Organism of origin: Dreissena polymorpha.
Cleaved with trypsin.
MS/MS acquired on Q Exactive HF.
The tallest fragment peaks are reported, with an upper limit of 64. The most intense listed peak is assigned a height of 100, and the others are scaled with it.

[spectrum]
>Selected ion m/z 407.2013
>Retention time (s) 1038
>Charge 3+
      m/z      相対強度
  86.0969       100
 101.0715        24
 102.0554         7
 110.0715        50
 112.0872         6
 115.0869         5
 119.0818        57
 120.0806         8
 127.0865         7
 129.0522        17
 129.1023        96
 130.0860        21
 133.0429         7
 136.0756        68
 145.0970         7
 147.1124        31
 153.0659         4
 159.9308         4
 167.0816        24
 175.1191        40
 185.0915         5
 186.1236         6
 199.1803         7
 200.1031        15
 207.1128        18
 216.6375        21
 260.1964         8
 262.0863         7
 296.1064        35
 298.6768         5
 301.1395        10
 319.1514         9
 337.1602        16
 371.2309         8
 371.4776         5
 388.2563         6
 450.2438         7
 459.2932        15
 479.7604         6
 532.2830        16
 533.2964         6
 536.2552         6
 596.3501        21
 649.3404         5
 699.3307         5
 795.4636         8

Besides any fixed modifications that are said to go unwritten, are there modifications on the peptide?
Yes, the peptide bears carbamidomethylation on C2.

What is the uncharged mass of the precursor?
The expression (m/z − 1.00728) × 3 evaluates to 1218.582 Da.

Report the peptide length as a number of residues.
Length: 10 residues.

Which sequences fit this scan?
TC[Carbamidomethyl]YAQHAQIK (confidence 0.99)

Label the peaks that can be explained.
86.0969 -> imm. L/I; 101.0715 -> imm. Q; 110.0715 -> imm. H; 129.1023 -> y1-H2O; 130.0860 -> y1-NH3; 133.0429 -> imm. C(cam); 136.0756 -> imm. Y; 147.1124 -> y1; 200.1031 -> int AQ; 260.1964 -> y2; 262.0863 -> b2; 298.6768 -> y5++; 337.1602 -> int AQH; 371.2309 -> y3-NH3; 388.2563 -> y3; 450.2438 -> int HAQI; 459.2932 -> y4; 479.7604 -> y8++; 596.3501 -> y5

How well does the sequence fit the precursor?
Theory gives m/z 407.2011; the error is then +0.4 ppm.

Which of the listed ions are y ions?
y1, y2, y3, y4, y5 and y8.

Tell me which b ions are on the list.
b2.

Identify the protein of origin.
Small ribosomal subunit protein eS1 (DPMN_115966, A0A9D4KNV9), residues 153 to 162.